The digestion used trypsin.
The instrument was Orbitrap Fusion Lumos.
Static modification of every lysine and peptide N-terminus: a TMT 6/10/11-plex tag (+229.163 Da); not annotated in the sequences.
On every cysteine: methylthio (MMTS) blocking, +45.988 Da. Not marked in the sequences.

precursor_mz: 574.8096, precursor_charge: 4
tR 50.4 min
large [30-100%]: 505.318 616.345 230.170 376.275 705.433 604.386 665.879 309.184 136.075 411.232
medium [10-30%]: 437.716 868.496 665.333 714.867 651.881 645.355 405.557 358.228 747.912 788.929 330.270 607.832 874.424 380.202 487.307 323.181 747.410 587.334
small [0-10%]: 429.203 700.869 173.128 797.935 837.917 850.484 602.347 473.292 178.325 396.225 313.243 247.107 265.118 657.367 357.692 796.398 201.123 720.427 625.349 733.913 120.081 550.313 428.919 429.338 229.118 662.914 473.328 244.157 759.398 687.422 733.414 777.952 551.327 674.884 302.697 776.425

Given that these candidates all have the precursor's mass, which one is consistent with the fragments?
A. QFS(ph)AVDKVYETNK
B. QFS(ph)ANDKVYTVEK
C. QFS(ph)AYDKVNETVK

B
The counts of b and y ions that match are 2 for A, 12 for B and 4 for C.

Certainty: 99%
Labelled peaks: 505.318 = y2; 616.345 = b7-H3PO4^2+; 230.170 = intact tag; 376.275 = y1; 705.433 = y4; 604.386 = y3; 665.879 = b8-H3PO4^2+; 136.075 = imm Y; 868.496 = y5; 665.333 = b7^2+; 714.867 = b8^2+; 645.355 = b4-H3PO4; 358.228 = b1; 747.912 = b9-H3PO4^2+ iso1; 874.424 = b6-H3PO4; 487.307 = y2-H2O; 747.410 = b9-H3PO4^2+; 587.334 = int(NDK); 173.128 = int(TV-CO); 797.935 = b10-H3PO4^2+; 837.917 = b10-H2O^2+; 850.484 = y5-H2O; 473.292 = int(DK); 247.107 = int(YT-H2O); 265.118 = int(YT); 796.398 = b9^2+; 201.123 = int(TV); 720.427 = y8^2+; 120.081 = imm F; 550.313 = parent-H3PO4^4+; 229.118 = int(VE); 662.914 = y7^2+; 244.157 = y2-H2O^2+; 759.398 = b5-H3PO4; 687.422 = y4-H2O; 302.697 = y3^2+